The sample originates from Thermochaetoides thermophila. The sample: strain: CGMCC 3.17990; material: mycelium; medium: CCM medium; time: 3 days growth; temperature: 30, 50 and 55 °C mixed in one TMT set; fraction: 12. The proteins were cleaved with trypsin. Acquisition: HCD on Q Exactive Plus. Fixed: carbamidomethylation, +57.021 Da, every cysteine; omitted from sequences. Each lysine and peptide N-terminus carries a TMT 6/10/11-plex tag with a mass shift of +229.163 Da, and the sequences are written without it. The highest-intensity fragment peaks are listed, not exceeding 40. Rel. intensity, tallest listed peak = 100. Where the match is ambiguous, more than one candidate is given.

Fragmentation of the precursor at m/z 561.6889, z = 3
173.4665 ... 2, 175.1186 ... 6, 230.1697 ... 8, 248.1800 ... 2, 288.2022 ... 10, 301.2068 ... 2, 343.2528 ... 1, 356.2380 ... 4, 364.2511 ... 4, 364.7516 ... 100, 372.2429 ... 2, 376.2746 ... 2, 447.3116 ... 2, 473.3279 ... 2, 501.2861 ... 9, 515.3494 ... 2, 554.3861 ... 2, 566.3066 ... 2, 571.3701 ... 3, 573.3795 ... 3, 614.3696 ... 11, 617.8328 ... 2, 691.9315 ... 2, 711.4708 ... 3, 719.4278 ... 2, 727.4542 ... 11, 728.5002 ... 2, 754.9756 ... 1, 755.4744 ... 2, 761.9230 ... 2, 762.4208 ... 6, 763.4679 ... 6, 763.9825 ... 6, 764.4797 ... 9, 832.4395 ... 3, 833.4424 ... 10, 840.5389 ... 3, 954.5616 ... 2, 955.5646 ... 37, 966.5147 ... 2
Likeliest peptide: AAEILLDPVKR (0.99)
Elemental formula: C71[13C]8H137N17[15N]2O20 | Calculated monoisotopic mass: 1682.0496 Da | Explained intensity: 71% | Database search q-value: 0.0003 | Species: Chaetomium thermophilum | Precursor neutral mass: 1682.045 Da | Order taken from the database: P8-K10
Annotated peaks:
175.1186 → y1+
230.1697 → tag ion
301.2068 → b1+
356.2380 → y4-NH3++
364.7516 → y4++
372.2429 → b2+
501.2861 → b3+
515.3494 → y2-NH3+
554.3861 → int PVK
614.3696 → b4+
691.9315 → y10++
711.4708 → y4-NH3+
727.4542 → b5+
728.5002 → y4+
754.9756 → b10++
755.4744 → b10++ M+1
840.5389 → b6+
955.5646 → b7+